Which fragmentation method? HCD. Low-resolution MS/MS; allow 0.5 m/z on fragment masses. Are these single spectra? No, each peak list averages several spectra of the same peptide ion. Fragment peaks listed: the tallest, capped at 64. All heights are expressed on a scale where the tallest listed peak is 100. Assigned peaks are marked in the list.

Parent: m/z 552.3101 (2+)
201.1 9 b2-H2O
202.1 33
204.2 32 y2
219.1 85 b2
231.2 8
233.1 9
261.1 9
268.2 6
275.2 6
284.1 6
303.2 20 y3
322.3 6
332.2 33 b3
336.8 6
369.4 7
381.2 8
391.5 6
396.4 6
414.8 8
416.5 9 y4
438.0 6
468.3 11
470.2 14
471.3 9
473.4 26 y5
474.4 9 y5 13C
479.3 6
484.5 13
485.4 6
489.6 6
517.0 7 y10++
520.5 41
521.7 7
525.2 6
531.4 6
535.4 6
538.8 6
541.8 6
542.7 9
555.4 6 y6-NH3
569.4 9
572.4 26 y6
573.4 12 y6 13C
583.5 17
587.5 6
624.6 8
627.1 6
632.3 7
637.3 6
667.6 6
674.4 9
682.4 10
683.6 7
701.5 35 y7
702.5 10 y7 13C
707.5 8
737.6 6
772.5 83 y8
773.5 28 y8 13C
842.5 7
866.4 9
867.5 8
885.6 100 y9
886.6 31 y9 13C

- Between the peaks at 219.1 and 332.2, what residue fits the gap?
  The gap comes to 113.1. The residue that fits is leucine or isoleucine (L/I), residue mass 113.1.

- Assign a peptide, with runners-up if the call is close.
  AM[+15.9949]LAEVGLVGK
Match probability: 0.99

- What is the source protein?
  Sulfite reductase [NADPH] hemoprotein beta-component (cysI, P17846), residues 486 to 496.

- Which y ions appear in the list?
  y2, y3, y4, y5, y6, y7, y8, y9 and y10.